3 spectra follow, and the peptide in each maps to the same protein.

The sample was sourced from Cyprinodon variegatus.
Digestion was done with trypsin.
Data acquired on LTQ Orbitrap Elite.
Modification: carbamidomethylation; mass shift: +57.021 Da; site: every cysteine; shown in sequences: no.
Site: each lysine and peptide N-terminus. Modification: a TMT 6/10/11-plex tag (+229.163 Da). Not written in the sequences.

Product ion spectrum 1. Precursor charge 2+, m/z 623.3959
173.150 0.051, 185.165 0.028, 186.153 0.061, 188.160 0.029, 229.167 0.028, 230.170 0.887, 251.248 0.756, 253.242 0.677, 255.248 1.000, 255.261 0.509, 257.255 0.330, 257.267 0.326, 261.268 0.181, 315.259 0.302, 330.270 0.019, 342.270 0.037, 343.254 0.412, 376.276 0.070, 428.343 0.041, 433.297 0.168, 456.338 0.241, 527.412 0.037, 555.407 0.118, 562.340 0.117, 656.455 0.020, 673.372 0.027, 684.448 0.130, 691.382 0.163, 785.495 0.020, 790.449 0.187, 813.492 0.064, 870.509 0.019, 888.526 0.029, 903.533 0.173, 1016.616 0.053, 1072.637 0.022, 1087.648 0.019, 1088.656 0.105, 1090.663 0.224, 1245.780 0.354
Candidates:
1. IIVEEGK: 99%
Peak annotations: 230.17 (cleaved tag); 315.26 (a1); 343.25 (b1); 376.28 (y1); 428.34 (a2); 433.30 (y2); 456.34 (b2); 527.41 (a3); 555.41 (b3); 562.34 (y3); 656.46 (a4); 673.37 (y4-H2O); 684.45 (b4); 691.38 (y4); 785.50 (a5); 790.45 (y5); 813.49 (b5); 870.51 (b6); 903.53 (y6); 1245.78 (precursor)

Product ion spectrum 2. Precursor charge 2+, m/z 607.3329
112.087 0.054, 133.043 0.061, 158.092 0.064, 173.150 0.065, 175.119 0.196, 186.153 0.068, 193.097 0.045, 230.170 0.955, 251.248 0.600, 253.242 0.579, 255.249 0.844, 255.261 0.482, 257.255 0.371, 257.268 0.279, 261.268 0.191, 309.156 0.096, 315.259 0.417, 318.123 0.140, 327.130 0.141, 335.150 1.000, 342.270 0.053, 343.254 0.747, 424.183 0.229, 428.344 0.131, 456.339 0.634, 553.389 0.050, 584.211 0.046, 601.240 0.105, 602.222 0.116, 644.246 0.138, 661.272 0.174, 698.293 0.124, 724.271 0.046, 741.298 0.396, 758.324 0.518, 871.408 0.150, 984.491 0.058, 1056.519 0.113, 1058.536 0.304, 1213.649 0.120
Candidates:
1. LLPPNDCR: 99%
Peak annotations: 112.09 (immonium R-NH3); 133.04 (immonium C(cam)); 158.09 (y1-NH3); 175.12 (y1); 230.17 (cleaved tag); 309.16 (internal-PPN); 315.26 (a1); 318.12 (y2-NH3); 327.13 (internal-PND); 335.15 (y2); 343.25 (b1); 424.18 (internal-PPND); 428.34 (a2); 456.34 (b2); 553.39 (b3); 584.21 (internal-PPNDC); 644.25 (y5-NH3); 661.27 (y5); 741.30 (y6-NH3); 758.32 (y6); 871.41 (y7); 1213.65 (precursor)

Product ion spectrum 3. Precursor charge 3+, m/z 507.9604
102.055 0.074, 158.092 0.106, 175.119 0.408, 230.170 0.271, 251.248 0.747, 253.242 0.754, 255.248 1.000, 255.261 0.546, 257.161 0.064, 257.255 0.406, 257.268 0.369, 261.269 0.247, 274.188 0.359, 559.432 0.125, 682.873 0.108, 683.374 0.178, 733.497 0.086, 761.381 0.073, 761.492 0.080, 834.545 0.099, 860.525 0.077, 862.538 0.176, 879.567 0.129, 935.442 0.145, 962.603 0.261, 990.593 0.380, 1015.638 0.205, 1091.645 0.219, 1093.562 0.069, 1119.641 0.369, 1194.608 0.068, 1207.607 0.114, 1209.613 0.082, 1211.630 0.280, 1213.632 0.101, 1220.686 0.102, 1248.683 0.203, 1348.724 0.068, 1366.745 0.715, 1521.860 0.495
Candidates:
1. KSSTQEEVR: 99%
Peak annotations: 102.06 (immonium E); 158.09 (y1-NH3); 175.12 (y1); 230.17 (cleaved tag); 257.16 (y2-NH3); 274.19 (y2); 559.43 (a1); 733.50 (a3); 761.38 (y6); 761.49 (b3); 834.55 (a4); 862.54 (b4); 935.44 (y8); 962.60 (a5); 990.59 (b5); 1091.65 (a6); 1119.64 (b6); 1220.69 (a7); 1248.68 (b7); 1521.86 (precursor)

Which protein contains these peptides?
Cofilin 2 (muscle) (A0A3Q2CLJ7).

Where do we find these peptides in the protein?
KSSTQEEVR (22-30), IIVEEGK (47-53), LLPPNDCR (74-81).

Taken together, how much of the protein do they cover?
The covered part amounts to 24 of 166 residues (14%).